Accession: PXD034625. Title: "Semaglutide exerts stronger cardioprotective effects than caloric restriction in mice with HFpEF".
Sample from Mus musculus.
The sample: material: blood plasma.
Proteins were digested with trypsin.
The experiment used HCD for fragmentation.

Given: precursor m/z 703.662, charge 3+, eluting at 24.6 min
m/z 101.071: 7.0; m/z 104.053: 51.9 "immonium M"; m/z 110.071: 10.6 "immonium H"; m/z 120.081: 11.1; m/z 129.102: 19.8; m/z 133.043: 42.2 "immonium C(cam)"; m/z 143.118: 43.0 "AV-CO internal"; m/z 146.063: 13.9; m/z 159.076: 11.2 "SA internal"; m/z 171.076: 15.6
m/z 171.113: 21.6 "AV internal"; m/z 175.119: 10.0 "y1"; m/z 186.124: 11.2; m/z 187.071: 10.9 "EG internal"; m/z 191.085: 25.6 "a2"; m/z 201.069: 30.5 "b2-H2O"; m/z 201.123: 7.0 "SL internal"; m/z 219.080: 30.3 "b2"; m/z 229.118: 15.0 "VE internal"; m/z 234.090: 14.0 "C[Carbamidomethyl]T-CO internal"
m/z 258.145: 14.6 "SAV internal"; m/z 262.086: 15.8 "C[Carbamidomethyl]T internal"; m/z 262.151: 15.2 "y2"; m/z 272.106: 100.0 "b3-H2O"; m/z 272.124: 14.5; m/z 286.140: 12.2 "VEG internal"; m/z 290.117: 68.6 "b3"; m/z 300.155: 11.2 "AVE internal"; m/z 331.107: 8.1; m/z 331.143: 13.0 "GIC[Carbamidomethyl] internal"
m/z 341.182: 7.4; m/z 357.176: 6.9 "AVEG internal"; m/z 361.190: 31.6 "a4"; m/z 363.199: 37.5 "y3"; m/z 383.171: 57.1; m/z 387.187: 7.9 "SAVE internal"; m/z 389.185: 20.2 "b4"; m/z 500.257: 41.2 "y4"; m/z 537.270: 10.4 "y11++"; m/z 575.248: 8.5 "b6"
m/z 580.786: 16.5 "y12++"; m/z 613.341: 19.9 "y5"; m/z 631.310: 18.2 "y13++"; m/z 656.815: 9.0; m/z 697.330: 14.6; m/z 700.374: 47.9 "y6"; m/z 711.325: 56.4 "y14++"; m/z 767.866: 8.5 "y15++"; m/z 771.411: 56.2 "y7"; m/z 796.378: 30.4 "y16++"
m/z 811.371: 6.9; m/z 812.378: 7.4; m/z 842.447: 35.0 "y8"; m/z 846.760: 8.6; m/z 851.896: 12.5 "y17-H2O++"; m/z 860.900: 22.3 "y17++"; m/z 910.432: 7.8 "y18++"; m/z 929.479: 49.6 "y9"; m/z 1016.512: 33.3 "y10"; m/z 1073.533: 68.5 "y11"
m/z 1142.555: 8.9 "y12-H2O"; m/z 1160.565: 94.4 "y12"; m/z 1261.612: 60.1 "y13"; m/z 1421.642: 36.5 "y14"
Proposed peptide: MSAVEGIC[Carbamidomethyl]TSGSSAASLHTSR (confident)
Formula: C83H141N27O33S2
Calculated monoisotopic mass: 2107.9627 Da
Intensity explained: 87%
Bonds covered: 19 of 20
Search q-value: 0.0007
Species: Mus musculus
Stretches of unproven order: M1-S2